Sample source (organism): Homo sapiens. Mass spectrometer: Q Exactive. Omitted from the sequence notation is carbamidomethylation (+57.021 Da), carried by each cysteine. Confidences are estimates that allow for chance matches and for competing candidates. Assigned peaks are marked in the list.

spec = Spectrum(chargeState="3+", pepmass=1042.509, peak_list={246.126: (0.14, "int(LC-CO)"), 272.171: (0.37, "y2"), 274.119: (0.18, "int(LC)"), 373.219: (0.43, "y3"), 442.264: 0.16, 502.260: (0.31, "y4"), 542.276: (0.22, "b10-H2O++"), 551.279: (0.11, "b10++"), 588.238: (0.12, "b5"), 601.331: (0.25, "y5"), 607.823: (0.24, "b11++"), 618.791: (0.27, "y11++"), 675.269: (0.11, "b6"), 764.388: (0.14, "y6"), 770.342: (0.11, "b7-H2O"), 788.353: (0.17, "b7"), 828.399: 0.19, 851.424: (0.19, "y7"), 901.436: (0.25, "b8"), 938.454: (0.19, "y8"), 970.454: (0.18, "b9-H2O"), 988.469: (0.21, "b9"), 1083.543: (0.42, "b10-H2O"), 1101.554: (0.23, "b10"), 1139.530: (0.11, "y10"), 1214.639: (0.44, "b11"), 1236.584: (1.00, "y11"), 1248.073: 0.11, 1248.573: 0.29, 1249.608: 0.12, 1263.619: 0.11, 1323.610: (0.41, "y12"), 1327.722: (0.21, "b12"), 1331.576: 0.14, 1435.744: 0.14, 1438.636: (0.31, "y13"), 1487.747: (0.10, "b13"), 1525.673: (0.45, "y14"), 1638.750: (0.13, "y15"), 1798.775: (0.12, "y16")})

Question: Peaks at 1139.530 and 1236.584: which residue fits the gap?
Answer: Subtraction gives 97.054, which matches the residue mass of proline (P) (97.053).

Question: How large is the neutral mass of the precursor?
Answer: It comes to 3124.505 Da, via (m/z − 1.00728) × 3.

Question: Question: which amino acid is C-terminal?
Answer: Arginine, i.e. R.

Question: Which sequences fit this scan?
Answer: TDAHYSILSLLLCLSDSPSNSSYVETPR
Conf.: 0.99

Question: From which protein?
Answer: Gamma-tubulin complex component 5 (TUBGCP5, Q96RT8), residues 104 to 131.

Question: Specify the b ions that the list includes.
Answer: b5, b6, b7, b8, b9, b10, b11, b12 and b13.

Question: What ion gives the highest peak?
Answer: Assignment for m/z 1236.584: y11, i.e. the last 11 residues (PSNSSYVETPR), charge 1+.